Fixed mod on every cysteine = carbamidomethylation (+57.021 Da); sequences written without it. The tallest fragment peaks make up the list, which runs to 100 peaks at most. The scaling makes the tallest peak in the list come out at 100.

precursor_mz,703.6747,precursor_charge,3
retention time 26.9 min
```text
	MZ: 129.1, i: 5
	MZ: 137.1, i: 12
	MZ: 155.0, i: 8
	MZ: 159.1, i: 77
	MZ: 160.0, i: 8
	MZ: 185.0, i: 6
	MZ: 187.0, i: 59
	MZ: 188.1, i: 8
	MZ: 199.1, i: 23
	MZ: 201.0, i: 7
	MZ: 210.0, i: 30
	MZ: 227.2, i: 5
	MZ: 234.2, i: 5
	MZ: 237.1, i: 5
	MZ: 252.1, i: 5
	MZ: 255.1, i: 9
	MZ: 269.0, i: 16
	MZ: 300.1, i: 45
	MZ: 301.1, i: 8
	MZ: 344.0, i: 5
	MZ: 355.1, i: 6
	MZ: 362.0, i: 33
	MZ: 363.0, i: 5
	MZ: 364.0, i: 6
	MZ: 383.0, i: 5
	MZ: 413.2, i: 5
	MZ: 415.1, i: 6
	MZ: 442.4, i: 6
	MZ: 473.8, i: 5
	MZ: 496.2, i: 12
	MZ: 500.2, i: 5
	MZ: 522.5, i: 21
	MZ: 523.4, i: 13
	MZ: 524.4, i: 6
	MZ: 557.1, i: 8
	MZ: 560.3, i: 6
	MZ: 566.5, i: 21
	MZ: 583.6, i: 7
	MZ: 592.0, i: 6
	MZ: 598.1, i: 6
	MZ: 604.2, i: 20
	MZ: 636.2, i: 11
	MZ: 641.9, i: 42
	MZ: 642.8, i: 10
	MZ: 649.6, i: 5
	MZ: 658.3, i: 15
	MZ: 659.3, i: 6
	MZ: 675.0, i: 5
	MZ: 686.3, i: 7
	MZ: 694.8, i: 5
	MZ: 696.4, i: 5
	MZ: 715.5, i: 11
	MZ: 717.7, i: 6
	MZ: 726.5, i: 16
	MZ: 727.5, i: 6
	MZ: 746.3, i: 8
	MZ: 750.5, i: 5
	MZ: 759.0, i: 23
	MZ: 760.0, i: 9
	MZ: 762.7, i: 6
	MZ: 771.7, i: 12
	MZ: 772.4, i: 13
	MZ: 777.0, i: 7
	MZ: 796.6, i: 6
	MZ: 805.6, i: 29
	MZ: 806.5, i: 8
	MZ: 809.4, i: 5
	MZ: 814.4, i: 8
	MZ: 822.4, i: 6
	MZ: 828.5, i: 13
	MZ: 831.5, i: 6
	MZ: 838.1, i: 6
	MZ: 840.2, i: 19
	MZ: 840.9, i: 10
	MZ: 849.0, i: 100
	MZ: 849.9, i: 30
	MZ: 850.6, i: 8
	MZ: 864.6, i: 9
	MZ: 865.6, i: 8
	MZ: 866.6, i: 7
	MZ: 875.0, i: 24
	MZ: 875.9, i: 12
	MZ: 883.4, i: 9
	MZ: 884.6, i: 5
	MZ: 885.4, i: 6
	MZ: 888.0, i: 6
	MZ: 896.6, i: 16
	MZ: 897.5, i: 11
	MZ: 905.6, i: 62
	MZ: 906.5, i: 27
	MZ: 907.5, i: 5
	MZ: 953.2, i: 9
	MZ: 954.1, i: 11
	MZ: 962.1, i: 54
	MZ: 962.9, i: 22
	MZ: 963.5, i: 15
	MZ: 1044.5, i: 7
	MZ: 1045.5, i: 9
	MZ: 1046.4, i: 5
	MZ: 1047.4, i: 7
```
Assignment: SVIISGTHSDNDHSYNINK[Label:13C(6)15N(2)] - 0.99
PTMs: a heavy SILAC label on K19; Calculated mass: 2108.0014 Da; Mass error: +0.4 ppm; Bonds covered: 12 of 18; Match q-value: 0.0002; Organism: Saccharomyces cerevisiae; Observed mass: 2108.002 Da
Fragment matches: y1 +K[Label:13C(6)15N(2)] = 155.0 | y2 +N = 269.0 | y4 +NI = 496.2 | y6 +SY = 746.3 | y7 +H = 883.4 | y12(2+) = 726.5 | y13(2+) +T = 777.0 | y14(2+) +G = 805.6 | y15(2+) +S = 849.0 | y16(2+) +I = 905.6 | y17(2+) +I = 962.1 | y17(3+) = 641.9 | b2 +SV = 187.0 | b3 +I = 300.1 | b4 +I = 413.2 | b5 +S = 500.2 | b7 +GT = 658.3 | b16(2+) = 864.6 | y1-H2O = 137.1 | y2-NH3 = 252.1 | a2 = 159.1 | y7 13C = 884.6

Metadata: The sample derives from Saccharomyces cerevisiae. Conditions of this sample: material: chromatin fraction. Digestion of the proteins employed trypsin. The instrument was Orbitrap Fusion, and the fragmentation method was HCD. Fragment tolerance: 0.5 m/z.